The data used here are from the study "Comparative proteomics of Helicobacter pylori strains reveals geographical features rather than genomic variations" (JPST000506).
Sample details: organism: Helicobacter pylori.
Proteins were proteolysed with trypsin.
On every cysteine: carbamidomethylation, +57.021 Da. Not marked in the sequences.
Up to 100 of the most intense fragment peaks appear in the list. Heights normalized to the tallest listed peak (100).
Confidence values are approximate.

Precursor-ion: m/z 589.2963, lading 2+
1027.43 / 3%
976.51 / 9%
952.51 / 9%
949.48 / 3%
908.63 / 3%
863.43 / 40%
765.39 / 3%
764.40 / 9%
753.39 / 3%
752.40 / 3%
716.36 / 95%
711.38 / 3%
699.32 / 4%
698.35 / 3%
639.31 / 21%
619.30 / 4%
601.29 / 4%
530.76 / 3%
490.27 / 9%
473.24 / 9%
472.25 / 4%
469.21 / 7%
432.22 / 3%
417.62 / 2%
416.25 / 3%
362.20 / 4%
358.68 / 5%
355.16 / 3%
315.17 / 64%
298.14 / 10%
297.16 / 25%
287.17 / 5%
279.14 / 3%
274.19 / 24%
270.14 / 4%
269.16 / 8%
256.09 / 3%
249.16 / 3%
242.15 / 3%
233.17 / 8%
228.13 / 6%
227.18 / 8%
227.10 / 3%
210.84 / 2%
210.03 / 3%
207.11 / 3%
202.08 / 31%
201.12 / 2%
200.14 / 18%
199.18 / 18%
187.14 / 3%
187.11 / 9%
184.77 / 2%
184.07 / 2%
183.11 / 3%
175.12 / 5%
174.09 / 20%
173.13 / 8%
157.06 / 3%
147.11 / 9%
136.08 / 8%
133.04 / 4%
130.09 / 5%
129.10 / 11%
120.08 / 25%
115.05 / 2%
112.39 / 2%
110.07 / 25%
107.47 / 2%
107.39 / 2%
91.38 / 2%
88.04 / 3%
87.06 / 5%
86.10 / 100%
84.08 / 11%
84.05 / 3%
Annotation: 147.11 [y1 +K], 362.20 [y3 +NT], 490.27 [y4 +Q], 716.36 [y6 +PE], 358.68 [y6++], 863.43 [y7 +F], 432.22 [y7++], 976.51 [y8 +L], 202.08 [b2 +NS], 315.17 [b3 +L], 129.10 [y1-H2O], 130.09 [y1-NH3], 472.25 [y4-H2O], 473.24 [y4-NH3], 601.29 [y5-H2O], 698.35 [y6-H2O], 184.07 [b2-H2O], 297.16 [b3-H2O], 298.14 [b3-NH3], 87.06 [a1], 174.09 [a2], 287.17 [a3], 173.13 [internal SL-CO], 183.11 [internal SL-H2O], 201.12 [internal SL], 227.10 [internal PE], 355.16 [internal PEQ], 469.21 [internal PEQN], 84.05 [immonium E-H2O], 84.08 [immonium K-NH3], 86.10 [immonium L/I], 120.08 [immonium F]
Peptide call: NSLFPEQNTK
Confidence: secure
Competing matches: -
Modifications: none
Precursor mass error: +0.5 ppm
Share of listed intensity explained: 67%
Measured neutral mass: 1176.578 Da
Stretches of unproven order: N1-S2, P5-E6, N8-T9